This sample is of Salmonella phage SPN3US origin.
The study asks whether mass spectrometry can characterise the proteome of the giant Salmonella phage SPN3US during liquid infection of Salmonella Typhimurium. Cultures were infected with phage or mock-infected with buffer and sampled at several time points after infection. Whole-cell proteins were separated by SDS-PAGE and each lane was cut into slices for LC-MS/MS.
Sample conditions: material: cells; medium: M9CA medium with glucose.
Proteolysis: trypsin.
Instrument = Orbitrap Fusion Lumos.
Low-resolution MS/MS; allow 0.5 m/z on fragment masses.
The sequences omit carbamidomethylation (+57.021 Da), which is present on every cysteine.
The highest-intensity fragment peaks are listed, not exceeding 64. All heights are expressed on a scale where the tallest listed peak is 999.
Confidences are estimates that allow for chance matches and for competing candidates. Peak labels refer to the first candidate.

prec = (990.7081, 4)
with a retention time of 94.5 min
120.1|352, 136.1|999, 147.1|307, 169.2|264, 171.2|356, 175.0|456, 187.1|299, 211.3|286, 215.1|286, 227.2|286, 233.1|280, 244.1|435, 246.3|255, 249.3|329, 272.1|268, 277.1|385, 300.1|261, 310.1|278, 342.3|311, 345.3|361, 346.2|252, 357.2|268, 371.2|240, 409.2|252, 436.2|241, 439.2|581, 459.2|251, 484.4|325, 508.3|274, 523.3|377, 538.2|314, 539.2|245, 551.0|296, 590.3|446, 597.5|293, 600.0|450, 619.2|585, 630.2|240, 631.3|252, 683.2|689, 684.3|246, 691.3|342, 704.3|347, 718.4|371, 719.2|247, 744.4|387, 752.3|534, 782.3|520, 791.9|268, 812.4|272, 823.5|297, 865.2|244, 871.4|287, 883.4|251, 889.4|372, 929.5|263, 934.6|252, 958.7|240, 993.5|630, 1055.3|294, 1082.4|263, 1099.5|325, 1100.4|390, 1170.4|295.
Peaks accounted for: 175.0 y1 | 436.2 y4 | 523.3 y5 | 683.2 y6 | 342.3 y6++ | 782.3 y7 | 929.5 y8 | 1100.4 y10 | 1055.3 y19++ | 277.1 b2 | 590.3 b5 | 691.3 b6 | 889.4 b8 | 1099.5 b10 | 871.4 b8-H2O | 249.3 a2 | 1082.4 y10-H2O or b20++ | 120.1 F immonium | 136.1 Y immonium | 684.3 y6 iso1
Best match: YLANQTPTPLVLTPPEDVVDM[+15.9949]GVDYDGNFVCSGGM[+15.9949]R
Certainty: 90%
Modifications: oxidation on M21 and oxidation on M35 | Molecular formula: C171H263N43O59S3 | Calculated mass: 3958.8063 Da | Intensity explained: 36% | Bonds covered: 13 of 35 | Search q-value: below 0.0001 | Neutral mass: 3958.803 Da | Stretches of unproven order: Y1-L2, A3-Q5, P7-T8, P9-L10, V11-D17, V18-D26, G27-N28, G33-M35